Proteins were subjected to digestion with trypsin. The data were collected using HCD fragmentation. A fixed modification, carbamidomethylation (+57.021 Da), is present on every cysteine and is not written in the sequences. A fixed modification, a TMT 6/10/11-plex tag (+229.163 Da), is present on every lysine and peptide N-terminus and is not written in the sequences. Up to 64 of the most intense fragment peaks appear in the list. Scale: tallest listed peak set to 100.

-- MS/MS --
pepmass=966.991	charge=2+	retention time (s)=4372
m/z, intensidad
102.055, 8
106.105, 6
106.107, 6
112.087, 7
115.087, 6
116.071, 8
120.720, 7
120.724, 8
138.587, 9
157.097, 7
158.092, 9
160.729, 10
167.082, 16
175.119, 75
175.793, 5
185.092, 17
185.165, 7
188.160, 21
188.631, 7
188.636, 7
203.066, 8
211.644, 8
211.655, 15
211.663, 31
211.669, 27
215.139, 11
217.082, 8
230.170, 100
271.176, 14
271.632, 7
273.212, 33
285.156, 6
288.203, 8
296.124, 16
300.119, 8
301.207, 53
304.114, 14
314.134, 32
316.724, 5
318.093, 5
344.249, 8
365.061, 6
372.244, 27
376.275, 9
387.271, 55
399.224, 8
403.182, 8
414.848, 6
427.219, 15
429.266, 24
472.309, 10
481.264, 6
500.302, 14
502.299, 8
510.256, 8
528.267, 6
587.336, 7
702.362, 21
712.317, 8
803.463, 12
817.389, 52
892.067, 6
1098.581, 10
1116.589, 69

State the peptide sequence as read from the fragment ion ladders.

From precursor m/z 966.991 and charge 2+, the neutral mass comes to 1931.967 Da.

The y ladder begins at 19.018 (water plus a proton) and is read from the C-terminus:
y1 175.119: +156.101 = R
y2 288.203: +113.084 = L/I
y3 387.271: +99.068 = V
y4 502.299: +115.028 = D
y(n) 803.463: +301.164 = an unresolved gap
y(n) 1116.589: +313.126 = an unresolved gap
Interval from the last y ion to the full peptide (MH+): 816.39 = an unresolved gap

From the N-terminus, the b series, with one proton (1.007) as its origin:
b1 301.207: +300.200 = A with the terminal +229.16
b2 372.244: +71.037 = A
b3 429.266: +57.022 = G
b4 500.302: +71.036 = A
b5 587.336: +87.034 = S
b6 702.362: +115.026 = D
b7 817.389: +115.027 = D

Putting the steps together: AAGASDD[313.126 Da][301.164 Da]DVLR. This is not a full sequence. Read L as L or I.

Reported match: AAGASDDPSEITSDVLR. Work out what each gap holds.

313.126: PSE, 313.127 by calculation
301.164: ITS, 301.164 by calculation
Peptide mass: 1931.964 Da (calculated).

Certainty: very strong
Peaks accounted for: y1 at 175.119, y2 at 288.203, y3 at 387.271, y4 at 502.299, y7 at 803.463, y10 at 1116.589, b1 at 301.207, b2 at 372.244, b3 at 429.266, b4 at 500.302, b5 at 587.336, b6 at 702.362, b7 at 817.389, y1-17 at 158.092, y2-17 at 271.176, y10-18 at 1098.581, a1 at 273.212, a2 at 344.249, a4 at 472.309, int. PS-28 at 157.097, int. PS-18 at 167.082, int. PS at 185.092, int. SD at 203.066, int. IT at 215.139, int. SE at 217.082, int. PSE-18 at 296.124, int. DPS at 300.119, int. TSD at 304.114, int. PSE at 314.134, int. SDD at 318.093, int. TSDV at 403.182, int. PSEI at 427.219, int. PSEIT at 528.267, imm(E) at 102.055, imm(R-17) at 112.087, intact tag at 230.170